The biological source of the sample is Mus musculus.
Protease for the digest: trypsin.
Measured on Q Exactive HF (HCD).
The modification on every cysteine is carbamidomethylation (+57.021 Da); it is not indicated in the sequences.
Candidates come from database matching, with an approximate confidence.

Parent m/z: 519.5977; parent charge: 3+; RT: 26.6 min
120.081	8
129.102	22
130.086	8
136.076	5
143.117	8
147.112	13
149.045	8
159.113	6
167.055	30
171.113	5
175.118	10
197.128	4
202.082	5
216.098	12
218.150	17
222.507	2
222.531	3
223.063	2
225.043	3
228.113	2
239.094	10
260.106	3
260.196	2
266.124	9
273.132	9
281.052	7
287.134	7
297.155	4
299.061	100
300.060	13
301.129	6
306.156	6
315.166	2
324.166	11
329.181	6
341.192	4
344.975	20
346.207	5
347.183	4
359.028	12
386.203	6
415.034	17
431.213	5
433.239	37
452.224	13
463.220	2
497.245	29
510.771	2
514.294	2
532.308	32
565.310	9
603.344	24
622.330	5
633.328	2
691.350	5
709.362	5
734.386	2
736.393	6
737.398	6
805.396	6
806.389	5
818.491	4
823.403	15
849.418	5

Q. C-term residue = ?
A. Lysine, written K.

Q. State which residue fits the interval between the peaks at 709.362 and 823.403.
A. Here the gap is 114.041, a match for asparagine (N) with its residue mass of 114.043.

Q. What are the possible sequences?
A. SVHQLGSNMAVSQAK [secure]

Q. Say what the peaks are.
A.
y1-H2O	129.102
y1-NH3	130.086
y1	147.112
a2	159.113
y2	218.150
internal SQA	287.134
internal VSQ-H2O	297.155
b3-H2O	306.156
internal VSQ	315.166
b3	324.166
y3-NH3	329.181
y3	346.207
internal QLGS	386.203
y4	433.239
b4	452.224
y5-H2O	514.294
y5	532.308
b5	565.310
y6	603.344
b6	622.330
b7-H2O	691.350
b7	709.362
y7	734.386
b8-H2O	805.396
b8	823.403

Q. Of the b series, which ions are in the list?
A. b3, b4, b5, b6, b7 and b8.

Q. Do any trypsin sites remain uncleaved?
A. No.

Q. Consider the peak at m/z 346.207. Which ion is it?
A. The peak at m/z 346.207 is y3: the last 3 residues (QAK), charge 1+.